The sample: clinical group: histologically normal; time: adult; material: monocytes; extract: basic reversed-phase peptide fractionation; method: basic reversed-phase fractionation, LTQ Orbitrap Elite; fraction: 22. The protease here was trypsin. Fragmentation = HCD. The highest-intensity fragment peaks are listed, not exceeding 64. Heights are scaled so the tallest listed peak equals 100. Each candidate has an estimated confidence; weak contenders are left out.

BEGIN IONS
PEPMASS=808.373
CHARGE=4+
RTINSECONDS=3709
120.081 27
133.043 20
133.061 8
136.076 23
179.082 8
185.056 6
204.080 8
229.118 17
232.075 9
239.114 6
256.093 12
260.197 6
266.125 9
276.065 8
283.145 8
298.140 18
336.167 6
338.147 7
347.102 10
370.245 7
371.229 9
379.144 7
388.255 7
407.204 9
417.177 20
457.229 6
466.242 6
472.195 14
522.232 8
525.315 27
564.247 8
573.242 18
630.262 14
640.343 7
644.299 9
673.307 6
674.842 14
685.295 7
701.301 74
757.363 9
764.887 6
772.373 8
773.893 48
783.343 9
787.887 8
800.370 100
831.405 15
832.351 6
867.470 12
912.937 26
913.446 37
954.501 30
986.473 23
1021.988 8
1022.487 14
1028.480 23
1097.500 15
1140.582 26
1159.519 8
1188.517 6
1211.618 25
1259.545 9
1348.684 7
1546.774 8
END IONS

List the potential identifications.
[+43.0058]-YQHTGAVLDC[+57.0215]AFYDPTHAWSGGLDHQLK [0.99]

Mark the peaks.
800.370 -> b7 | 701.301 -> b6 | 773.893 -> y14(2+) | 913.446 -> b8 | 954.501 -> y9 | 525.315 -> y4 | 120.081 -> immonium F | 912.937 -> y16(2+) | 1140.582 -> y10 | 1211.618 -> y11 | 136.076 -> immonium Y | 986.473 -> y17(2+) | 1028.480 -> b9 | 133.043 -> immonium C(cam) | 573.242 -> b4 | 229.118 -> LD internal | 831.405 -> y15(2+) | 674.842 -> y12(2+) | 1022.487 -> y18(2+)+i | 472.195 -> b3 | 630.262 -> b5 | 867.470 -> y8 | 347.102 -> DC[+57.0215]A internal | 1259.545 -> b11 | 783.343 -> b7-17 | 232.075 -> C[+57.0215]A internal | 407.204 -> PTHA internal | 266.125 -> QH internal | 371.229 -> y3-17 | 1546.774 -> y14 | 772.373 -> a7 | 1159.519 -> y20(2+) | 204.080 -> C[+57.0215]A-28 internal | 1021.988 -> y18(2+) | 179.082 -> a1 | 276.065 -> DC[+57.0215] internal | 370.245 -> y3-18 | 379.144 -> C[+57.0215]AF internal | 640.343 -> y5 | 388.255 -> y3 | 1348.684 -> y12 | 260.197 -> y2 | 336.167 -> PTH internal | 457.229 -> b8(2+) | 1188.517 -> b10 | 764.887 -> y14-18(2+) | 239.114 -> HT internal | 673.307 -> a6

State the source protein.
Mitotic checkpoint protein BUB3 (BUB3, O43684), residues 53 to 80.